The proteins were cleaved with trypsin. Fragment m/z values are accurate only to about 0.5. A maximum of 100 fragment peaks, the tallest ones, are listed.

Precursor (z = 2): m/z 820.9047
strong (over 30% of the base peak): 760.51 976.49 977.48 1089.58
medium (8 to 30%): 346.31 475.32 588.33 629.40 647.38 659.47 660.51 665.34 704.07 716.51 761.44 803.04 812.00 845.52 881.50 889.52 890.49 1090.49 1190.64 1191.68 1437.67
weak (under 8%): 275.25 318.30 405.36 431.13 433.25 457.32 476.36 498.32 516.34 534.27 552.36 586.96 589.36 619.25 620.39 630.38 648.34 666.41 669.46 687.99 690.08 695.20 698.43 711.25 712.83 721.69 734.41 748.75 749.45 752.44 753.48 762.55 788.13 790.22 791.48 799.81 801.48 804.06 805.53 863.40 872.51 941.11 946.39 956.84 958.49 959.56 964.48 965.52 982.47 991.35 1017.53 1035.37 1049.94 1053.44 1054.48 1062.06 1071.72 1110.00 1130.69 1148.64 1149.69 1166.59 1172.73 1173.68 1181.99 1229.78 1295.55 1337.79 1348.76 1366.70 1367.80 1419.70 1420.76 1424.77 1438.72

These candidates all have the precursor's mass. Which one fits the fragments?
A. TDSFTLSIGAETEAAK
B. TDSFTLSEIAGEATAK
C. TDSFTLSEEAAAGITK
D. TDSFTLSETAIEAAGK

It's D: TDSFTLSETAIEAAGK. b and y ion matches: 12 for A, 14 for B, 13 for C and 24 for D.

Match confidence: 99%
Interpreted peaks: 976.49: y10 | 1089.58: y11 | 977.48: y10 isotope | 760.51: y8 | 889.52: y9 | 812.00: prec-H2O^2+ | 647.38: b6-H2O | 1190.64: y12 | 704.07: y14-H2O^2+ | 659.47: y7 | 588.33: y6 | 665.34: b6 | 475.32: y5 | 1191.68: y12 isotope | 1090.49: y11 isotope | 346.31: y4 | 761.44: y8 isotope | 890.49: y9 isotope | 1437.67: b14 | 881.50: b8 | 660.51: y7 isotope | 534.27: b5-H2O | 1148.64: b11-H2O | 863.40: b8-H2O | 958.49: y10-H2O | 1348.76: b13-H2O | 1053.44: b10 | 1166.59: b11 | 552.36: b5 | 1295.55: b12 | 1419.70: b14-H2O | 872.51: y9-NH3 | 648.34: b6-H2O isotope | 275.25: y3 | 476.36: y5 isotope | 1438.72: b14 isotope | 1420.76: b14-H2O isotope | 964.48: b9-H2O | 982.47: b9 | 734.41: b7-H2O | 1149.69: b11-H2O isotope | 1054.48: b10 isotope | 1366.70: b13 | 433.25: b4-H2O | 589.36: y6 isotope | 752.44: b7 | 1172.73: y12-H2O | 1424.77: y14 | 457.32: y5-H2O | 1337.79: y13 | 666.41: b6 isotope | 1367.80: b13 isotope